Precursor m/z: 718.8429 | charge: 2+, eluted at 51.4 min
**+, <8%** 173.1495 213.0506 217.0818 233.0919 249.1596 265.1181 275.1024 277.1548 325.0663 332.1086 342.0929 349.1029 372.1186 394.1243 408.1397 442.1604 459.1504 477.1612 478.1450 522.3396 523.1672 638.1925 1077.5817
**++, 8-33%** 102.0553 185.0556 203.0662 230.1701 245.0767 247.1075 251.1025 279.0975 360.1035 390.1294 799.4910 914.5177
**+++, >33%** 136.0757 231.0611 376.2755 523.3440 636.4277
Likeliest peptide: DDEYDYLFK[TMT6plex], confident, 99%
Mods: a TMT 6/10/11-plex tag on K9
Molecular formula: C64[13C]4H94N11[15N]O22
Precursor error: +0.2 ppm
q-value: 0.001
Assignments:
m/z 523.34: y2
m/z 376.28: y1
m/z 231.06: b2
m/z 636.43: y3
m/z 136.08: imm Y
m/z 360.10: b3
m/z 799.49: y4
m/z 230.17: intact tag
m/z 203.07: a2
m/z 914.52: y5
m/z 102.06: imm E
m/z 279.10: internal YD
m/z 245.08: internal DE
m/z 251.10: internal YD-CO
m/z 390.13: internal DEY-H2O
m/z 342.09: b3-H2O
m/z 408.14: internal DEY
m/z 1077.58: y6
m/z 249.16: internal YL-CO
m/z 332.11: a3
m/z 638.19: b5
m/z 523.17: b4
m/z 213.05: b2-H2O
m/z 442.16: internal YDY
m/z 217.08: internal DE-CO
m/z 277.15: internal YL

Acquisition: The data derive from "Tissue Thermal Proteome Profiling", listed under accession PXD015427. Sample: Rattus norvegicus. Digestion enzyme: trypsin. MS2 spectra: HCD, acquired on Q Exactive.